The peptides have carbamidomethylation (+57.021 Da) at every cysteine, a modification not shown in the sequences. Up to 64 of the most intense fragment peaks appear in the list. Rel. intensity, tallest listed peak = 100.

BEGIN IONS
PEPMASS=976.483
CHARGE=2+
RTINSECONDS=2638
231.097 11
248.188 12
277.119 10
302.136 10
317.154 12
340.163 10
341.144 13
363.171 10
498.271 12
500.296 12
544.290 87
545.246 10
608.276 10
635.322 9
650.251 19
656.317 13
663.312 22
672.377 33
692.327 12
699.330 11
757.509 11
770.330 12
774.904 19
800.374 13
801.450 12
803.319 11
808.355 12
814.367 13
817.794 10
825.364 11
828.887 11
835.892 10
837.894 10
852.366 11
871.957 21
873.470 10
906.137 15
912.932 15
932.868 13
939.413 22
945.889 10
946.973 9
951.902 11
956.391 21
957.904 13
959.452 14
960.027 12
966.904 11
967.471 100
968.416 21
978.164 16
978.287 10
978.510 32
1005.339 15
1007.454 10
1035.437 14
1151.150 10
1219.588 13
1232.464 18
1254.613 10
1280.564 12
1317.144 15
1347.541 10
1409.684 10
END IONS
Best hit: EFEKEFENVQKPWNK
Match confidence: fairly confident, 90%
Competing matches: -
Formula: C90H130N22O27
Intensity explained: 24%
Cleavages seen: 3 of 14
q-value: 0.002
Precursor neutral mass: 1950.951 Da
Residues the ladder does not order: E1-F2, E3-E7, N8-K11, P12-K15
Labelled peaks: 277.12 = b(2) | 544.29 = y(4) | 837.89 = b(13)-NH3++ | 939.41 = b(7) | 967.47 = prec-H2O++ | 1035.44 = b(8)-H2O

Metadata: Sample from Adineta vaga. Experimental condition: material: whole animal soluble protein extract. Proteins were cut into peptides with trypsin. Analysis was carried out on timsTOF Pro.